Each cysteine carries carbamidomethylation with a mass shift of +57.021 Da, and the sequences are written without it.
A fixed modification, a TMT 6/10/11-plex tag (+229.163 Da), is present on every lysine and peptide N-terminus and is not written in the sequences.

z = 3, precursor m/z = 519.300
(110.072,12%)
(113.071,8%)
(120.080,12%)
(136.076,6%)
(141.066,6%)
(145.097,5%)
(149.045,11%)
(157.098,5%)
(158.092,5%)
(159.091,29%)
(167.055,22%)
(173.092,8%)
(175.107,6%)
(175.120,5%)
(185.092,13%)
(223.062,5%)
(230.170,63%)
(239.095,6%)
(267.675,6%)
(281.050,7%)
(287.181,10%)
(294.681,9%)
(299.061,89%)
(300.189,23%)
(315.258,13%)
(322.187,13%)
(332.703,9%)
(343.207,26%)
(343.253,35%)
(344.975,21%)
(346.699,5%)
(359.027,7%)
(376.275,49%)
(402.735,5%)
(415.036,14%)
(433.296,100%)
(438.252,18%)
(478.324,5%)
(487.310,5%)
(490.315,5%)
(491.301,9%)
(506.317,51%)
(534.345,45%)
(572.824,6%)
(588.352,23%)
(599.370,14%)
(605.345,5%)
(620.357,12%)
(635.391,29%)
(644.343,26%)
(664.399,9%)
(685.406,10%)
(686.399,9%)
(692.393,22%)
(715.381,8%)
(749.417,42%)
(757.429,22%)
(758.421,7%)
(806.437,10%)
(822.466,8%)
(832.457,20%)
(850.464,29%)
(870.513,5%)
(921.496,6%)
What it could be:
1. IYWGTATTGK [0.99]
Chemical formula: C67[13C]8H116N14[15N]2O19
Monoisotopic mass: 1554.8812 Da
Intensity explained: 51%
Bonds covered: 9 of 9
Measured neutral mass: 1554.878 Da
Peak identities: 376.275 -> y1; 433.296 -> y2; 534.345 -> y3; 267.675 -> y3^2+; 635.391 -> y4; 343.253 -> b1; 506.317 -> b2; 692.393 -> b3; 749.417 -> b4; 850.464 -> b5; 921.496 -> b6; 832.457 -> b5-H2O; 315.258 -> a1; 478.324 -> a2; 664.399 -> a3; 822.466 -> a5; 145.097 -> int. TA-CO; 173.092 -> int. TA; 136.076 -> imm Y; 159.091 -> imm W; 230.170 -> whole tag

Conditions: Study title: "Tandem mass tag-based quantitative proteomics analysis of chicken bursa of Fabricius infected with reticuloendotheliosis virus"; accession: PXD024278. Species sampled: Gallus gallus. The protein sample was treated with trypsin for digestion. MS instrument: Q Exactive Plus | fragmentation: HCD.